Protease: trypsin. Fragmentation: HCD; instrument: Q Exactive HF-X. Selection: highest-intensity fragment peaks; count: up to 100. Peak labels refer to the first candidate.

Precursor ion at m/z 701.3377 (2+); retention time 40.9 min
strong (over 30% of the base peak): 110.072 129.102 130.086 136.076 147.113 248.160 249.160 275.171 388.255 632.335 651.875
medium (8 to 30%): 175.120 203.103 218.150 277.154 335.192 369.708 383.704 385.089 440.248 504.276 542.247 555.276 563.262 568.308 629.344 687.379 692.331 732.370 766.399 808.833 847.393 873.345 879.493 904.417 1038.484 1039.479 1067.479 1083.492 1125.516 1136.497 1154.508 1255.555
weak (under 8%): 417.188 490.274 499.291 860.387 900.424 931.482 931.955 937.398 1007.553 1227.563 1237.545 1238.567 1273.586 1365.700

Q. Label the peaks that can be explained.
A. 147.11 -> y1; 248.16 -> y2; 335.19 -> y3; 555.28 -> y5; 1038.48 -> y9; 1125.52 -> y10; 563.26 -> y10^2; 277.15 -> b2; 732.37 -> b6; 847.39 -> b7; 904.42 -> b8; 1067.48 -> b9; 1154.51 -> b10; 1255.56 -> b11; 129.10 -> y1-H2O; 130.09 -> y1-NH3; 1136.50 -> b10-H2O; 1237.55 -> b11-H2O; 249.16 -> a2; 1039.48 -> a9; 1227.56 -> a11; 692.33 -> p-H2O^2; 136.08 -> imm(Y)

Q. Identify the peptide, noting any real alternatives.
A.
1. YLSPRDDGYSTK | 99%

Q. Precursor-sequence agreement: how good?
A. Expected m/z 701.3359; deviation +2.6 ppm.

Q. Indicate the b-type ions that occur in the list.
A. b2, b6, b7, b8, b9, b10 and b11.